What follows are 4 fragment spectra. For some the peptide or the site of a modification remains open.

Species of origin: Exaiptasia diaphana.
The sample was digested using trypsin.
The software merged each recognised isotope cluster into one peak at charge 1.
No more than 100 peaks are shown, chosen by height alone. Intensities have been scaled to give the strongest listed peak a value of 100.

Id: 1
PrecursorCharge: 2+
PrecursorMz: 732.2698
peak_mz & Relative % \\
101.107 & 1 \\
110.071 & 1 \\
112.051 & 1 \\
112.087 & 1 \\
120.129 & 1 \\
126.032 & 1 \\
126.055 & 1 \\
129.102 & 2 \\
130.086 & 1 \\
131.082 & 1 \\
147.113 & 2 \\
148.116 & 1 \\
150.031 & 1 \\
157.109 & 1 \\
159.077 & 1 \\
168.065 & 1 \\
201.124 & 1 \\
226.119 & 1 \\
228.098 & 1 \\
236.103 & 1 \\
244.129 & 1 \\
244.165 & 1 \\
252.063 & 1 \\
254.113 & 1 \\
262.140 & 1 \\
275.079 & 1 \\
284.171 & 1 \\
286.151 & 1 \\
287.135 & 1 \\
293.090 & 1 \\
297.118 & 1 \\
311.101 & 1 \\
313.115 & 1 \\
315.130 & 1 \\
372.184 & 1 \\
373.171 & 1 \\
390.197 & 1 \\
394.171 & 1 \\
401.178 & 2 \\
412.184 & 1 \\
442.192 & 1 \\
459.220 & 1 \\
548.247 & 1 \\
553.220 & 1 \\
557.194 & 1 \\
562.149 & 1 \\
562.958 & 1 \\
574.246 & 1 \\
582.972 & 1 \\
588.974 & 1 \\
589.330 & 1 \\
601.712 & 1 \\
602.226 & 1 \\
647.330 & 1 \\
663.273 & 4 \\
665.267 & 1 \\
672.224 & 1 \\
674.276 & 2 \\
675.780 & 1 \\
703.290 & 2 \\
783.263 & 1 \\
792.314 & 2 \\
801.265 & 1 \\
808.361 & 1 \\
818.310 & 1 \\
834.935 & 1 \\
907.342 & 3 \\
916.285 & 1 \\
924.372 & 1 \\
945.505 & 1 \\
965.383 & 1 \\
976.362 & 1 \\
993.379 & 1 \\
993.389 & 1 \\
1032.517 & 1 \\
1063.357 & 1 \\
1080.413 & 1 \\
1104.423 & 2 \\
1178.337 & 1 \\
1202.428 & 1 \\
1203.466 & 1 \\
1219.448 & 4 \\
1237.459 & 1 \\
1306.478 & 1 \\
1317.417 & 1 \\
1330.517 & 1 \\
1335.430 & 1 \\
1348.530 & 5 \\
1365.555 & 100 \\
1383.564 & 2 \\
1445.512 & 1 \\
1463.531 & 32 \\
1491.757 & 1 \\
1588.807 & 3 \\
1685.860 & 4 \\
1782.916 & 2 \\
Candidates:
#1 REDFDEDS[Phospho]QDK (90%)
Calculated monoisotopic mass: 1462.5249 Da | Error: +0.1 ppm | Explained intensity: 32% | Cleavages seen: 9 of 10 | Protein's organism: Exaiptasia diaphana
Labelled peaks: immonium K at 101.107, immonium R-NH3 at 112.087, y1-H2O at 129.102, y1-NH3 at 130.086, y1 at 147.113, y1 13C at 148.116, y2-H2O at 244.129, y2 at 262.140, b2 at 286.151, y3-H2O at 372.184, y3-NH3 at 373.171, y3 at 390.197, b3 at 401.178, y4-H3PO4 at 459.220, b4 at 548.247, y4 at 557.194, y5-H3PO4 at 574.246, b5 at 663.273, y5 at 672.224, y6-H3PO4 at 703.290, y6-H2O at 783.263, b6 at 792.314, y6 at 801.265, y7-H3PO4 at 818.310, b7 at 907.342, y7 at 916.285, y8-H3PO4 at 965.383, b8-H3PO4 at 976.362, y8 at 1063.357, y9-H3PO4 at 1080.413, b9-H3PO4 at 1104.423, b10-H3PO4 at 1219.448, b10 at 1317.417, p at 1463.531

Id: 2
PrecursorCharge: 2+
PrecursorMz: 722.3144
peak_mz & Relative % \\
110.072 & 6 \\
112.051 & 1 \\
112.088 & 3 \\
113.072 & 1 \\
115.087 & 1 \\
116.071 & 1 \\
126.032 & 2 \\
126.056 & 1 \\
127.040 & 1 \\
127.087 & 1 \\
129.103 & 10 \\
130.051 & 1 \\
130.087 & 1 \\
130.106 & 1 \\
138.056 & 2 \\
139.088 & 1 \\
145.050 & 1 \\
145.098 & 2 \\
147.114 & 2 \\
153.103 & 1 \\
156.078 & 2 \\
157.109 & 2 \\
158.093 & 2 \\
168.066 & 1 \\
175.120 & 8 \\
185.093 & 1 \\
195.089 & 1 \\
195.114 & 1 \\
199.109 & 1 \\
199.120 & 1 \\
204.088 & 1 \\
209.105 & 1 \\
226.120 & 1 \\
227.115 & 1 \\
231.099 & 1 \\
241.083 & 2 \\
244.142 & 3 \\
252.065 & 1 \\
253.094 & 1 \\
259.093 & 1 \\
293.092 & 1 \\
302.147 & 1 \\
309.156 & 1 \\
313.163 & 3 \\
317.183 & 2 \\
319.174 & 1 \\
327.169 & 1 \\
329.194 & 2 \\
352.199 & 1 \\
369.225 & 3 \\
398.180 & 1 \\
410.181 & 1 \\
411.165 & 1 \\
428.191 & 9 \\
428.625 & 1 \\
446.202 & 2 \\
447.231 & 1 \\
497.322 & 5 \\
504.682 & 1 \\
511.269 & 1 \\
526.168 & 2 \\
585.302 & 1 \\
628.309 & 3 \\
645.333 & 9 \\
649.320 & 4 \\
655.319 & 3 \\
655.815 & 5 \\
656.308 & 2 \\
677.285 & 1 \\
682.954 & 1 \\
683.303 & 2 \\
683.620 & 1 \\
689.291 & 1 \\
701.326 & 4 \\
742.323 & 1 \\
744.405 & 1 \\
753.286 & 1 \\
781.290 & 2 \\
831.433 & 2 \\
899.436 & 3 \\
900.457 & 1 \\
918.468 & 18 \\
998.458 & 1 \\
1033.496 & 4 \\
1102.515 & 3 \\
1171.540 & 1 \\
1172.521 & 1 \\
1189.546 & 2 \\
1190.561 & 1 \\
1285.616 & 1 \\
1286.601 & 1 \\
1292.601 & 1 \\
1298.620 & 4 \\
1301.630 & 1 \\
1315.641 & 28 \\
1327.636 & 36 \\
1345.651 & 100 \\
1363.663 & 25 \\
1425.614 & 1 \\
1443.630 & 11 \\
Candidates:
#1 RSS[Phospho]DSSVPTQGSR (90%)
#2 RS[Phospho]SDSSVPTQGSR (5%)
Positional isomers that this scan does not fully resolve.
Calculated monoisotopic mass: 1442.6151 Da | Error: -0.6 ppm | Explained intensity: 25% | Cleavages seen: 9 of 12 | Protein's organism: Exaiptasia diaphana
Labelled peaks, assuming the first: immonium R-NH3 at 112.088, y1-H2O at 157.109, y1-NH3 at 158.093, y1 at 175.120, b2-NH3 at 227.115, b2 at 244.142, y3-NH3 at 302.147, PTQ-H2O internal at 309.156, b3-H3PO4 at 313.163, y3 at 319.174, PTQ internal at 327.169, b4-H3PO4 at 428.191, y4 at 447.231, b4 at 526.168, y6-NH3 at 628.309, y6 at 645.333, b7-H3PO4 at 701.326, y7 at 744.405, b7-H2O at 781.290, y8 at 831.433, y9-H2O at 900.457, y9 at 918.468, y10 at 1033.496, y11-H3PO4 at 1102.515, b12-H3PO4 at 1171.540, y12-H3PO4 at 1189.546, p at 1443.630

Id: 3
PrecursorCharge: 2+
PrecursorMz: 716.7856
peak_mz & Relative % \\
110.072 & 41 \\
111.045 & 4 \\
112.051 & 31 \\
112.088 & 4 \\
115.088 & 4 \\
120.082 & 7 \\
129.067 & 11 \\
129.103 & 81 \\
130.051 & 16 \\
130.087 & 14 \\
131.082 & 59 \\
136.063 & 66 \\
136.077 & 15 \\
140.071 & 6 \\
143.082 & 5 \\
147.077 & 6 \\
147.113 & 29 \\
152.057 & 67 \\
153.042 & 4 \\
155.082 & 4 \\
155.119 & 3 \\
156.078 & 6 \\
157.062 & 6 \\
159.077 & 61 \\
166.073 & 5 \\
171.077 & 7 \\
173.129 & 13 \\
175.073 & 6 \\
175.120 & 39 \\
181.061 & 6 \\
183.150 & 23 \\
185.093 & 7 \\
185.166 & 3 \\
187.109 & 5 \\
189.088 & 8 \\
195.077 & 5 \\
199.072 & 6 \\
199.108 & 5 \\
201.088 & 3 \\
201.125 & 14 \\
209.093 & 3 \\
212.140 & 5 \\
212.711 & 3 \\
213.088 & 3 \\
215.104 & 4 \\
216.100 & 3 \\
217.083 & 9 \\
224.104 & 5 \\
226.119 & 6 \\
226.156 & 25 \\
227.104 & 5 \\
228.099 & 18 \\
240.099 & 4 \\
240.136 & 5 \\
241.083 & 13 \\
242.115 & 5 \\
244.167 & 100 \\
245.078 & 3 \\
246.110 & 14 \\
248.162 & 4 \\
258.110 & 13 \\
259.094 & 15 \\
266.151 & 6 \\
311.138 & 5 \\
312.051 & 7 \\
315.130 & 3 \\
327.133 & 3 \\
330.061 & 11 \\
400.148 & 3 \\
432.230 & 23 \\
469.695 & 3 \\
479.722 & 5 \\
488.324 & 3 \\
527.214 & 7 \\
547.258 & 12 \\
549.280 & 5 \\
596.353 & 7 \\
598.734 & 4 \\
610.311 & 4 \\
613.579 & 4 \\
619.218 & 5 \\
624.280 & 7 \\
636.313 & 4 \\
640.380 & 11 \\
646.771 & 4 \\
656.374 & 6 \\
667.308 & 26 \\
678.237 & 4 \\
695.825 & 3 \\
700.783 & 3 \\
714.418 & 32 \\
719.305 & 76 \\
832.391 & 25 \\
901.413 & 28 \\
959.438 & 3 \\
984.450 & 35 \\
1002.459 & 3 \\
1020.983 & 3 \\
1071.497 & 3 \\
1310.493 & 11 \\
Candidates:
#1 SASSTS[Phospho]LGDDGMPK (65%)
#2 SASS[Phospho]TSLGDDGMPK (20%)
#3 SASST[Phospho]SLGDDGMPK (10%)
Positional isomers that this scan does not fully resolve.
Protein's organism: Exaiptasia diaphana
Labelled peaks, assuming the first: y1-H2O at 129.103, y1-NH3 at 130.087, a2 at 131.082, y1 at 147.113, b2 at 159.077, y2-H2O at 226.156, b3-H2O at 228.099, y2 at 244.167, b3 at 246.110, b4-H2O at 315.130, y4 at 432.230, y5 at 547.258, y13-H3PO4^2 at 624.280, y7 at 719.305, y8 at 832.391, y9-H3PO4 at 901.413, y10-H3PO4 at 1002.459

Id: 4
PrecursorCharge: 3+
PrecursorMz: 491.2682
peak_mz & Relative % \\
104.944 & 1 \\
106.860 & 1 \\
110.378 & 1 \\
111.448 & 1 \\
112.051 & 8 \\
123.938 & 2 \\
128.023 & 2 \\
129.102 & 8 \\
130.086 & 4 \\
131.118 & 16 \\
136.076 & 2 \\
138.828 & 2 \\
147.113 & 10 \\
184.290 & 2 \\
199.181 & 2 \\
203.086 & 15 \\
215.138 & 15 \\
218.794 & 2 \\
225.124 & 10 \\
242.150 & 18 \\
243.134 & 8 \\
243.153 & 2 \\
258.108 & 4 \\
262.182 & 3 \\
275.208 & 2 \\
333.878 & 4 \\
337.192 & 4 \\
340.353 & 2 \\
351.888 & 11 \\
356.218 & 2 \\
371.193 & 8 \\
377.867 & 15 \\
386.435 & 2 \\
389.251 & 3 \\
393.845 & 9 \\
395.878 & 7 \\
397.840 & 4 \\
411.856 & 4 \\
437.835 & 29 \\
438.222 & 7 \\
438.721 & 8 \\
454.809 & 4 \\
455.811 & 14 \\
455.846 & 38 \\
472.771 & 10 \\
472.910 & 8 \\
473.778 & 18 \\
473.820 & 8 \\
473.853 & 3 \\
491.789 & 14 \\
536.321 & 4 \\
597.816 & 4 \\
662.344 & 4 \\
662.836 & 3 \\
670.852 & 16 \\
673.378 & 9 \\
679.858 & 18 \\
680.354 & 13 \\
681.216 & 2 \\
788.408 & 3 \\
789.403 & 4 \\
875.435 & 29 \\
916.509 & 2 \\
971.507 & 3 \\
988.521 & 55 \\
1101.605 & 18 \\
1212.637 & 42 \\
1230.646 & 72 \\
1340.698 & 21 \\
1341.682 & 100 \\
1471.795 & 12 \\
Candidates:
#1 IQEILSDHFNKK (99%)
Calculated monoisotopic mass: 1470.7831 Da | Error: -0.2 ppm | Explained intensity: 65% | Cleavages seen: 11 of 11 | Protein's organism: Exaiptasia diaphana
Labelled peaks: y1-H2O at 129.102, y1-NH3 at 130.086, y1 at 147.113, EI-CO internal at 215.138, b2-NH3 at 225.124, b2 at 242.150, EI internal at 243.134, b2 13C at 243.153, QE internal at 258.108, y2 at 275.208, y5^2 at 337.192, EIL internal at 356.218, b3 at 371.193, y3 at 389.251, y7^2 at 438.222, y7^2 13C at 438.721, y4 at 536.321, y11-H2O^2 at 670.852, y5 at 673.378, y11^2 at 679.858, y11^2 13C at 680.354, y6 at 788.408, y7 at 875.435, y8 at 988.521, y9 at 1101.605, y10-H2O at 1212.637, y10 at 1230.646, y11-H2O at 1340.698, y11-NH3 at 1341.682, p at 1471.795